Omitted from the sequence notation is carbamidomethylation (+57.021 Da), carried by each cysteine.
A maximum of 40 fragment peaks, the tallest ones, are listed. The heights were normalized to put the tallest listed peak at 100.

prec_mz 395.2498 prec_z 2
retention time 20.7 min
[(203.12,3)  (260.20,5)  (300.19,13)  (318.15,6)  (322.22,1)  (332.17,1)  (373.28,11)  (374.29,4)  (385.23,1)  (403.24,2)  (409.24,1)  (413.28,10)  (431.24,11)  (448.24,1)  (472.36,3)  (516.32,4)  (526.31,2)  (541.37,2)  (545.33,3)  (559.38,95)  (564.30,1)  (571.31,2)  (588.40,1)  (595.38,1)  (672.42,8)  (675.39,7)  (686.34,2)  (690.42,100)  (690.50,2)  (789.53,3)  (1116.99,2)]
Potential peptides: {"VMSVLIK": "99%"}
Mods: none | Elemental formula: C36H68N8O9S | Theoretical neutral mass: 788.4830 Da | Mass error: +2.6 ppm | Share of listed intensity explained: 86% | Cleavages seen: 5 of 6
Identified fragments:
ion	m/z
a2	203.12
y2	260.20
int. SVL	300.19
b3	318.15
y3	373.28
int. SVLI	413.28
int. MSVL	431.24
y4	472.36
y5-H2O	541.37
y5	559.38
y6-H2O	672.42
y6	690.42

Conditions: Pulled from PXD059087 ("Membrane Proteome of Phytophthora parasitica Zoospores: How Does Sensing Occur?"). Taxonomy: Phytophthora nicotianae. Recorded for this sample: material: zoospore flagella membrane fraction; time: zoospore stage; medium: V8 liquid medium, then 2% water agar for 7 days, zoospores released in water; extract: membrane-enriched (Mem-PER), SDS-PAGE gel band in-gel tryptic digest. The protein sample was treated with trypsin for digestion. Spectrometer: timsTOF Pro.